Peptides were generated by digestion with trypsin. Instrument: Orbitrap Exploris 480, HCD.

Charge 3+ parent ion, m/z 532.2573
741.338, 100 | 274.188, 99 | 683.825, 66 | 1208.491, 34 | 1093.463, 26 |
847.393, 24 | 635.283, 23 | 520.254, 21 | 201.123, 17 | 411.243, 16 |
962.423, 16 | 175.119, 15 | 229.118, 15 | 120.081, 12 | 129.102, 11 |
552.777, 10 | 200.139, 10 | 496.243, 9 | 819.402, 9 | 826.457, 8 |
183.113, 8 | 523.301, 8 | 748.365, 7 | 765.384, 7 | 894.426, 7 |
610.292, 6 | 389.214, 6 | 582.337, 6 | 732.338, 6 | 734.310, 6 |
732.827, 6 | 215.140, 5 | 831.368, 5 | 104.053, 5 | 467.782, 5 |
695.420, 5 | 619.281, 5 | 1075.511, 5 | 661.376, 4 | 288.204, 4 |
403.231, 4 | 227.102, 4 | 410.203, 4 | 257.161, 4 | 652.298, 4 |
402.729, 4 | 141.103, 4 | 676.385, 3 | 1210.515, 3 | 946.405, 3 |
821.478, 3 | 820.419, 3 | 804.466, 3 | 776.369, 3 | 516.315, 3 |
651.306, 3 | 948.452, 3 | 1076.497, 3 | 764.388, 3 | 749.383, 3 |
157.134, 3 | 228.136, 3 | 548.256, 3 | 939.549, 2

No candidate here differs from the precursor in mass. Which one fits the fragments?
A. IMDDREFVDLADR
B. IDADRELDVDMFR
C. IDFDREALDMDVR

Choice C (IDFDREALDMDVR).

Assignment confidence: almost certain, 99%
Assignments: 741.338 -> y12^2, 274.188 -> y2, 683.825 -> y11^2, 847.393 -> b7, 635.283 -> y5, 520.254 -> y4, 201.123 -> a2, 175.119 -> y1, 229.118 -> b2, 120.081 -> immonium F, 552.777 -> y9^2, 819.402 -> y7, 748.365 -> y6, 610.292 -> y10^2, 389.214 -> y3, 732.338 -> y12-H2O^2, 732.827 -> y12-NH3^2, 104.053 -> immonium M, 1075.511 -> b9, 410.203 -> y7^2, 257.161 -> y2-NH3, 948.452 -> y8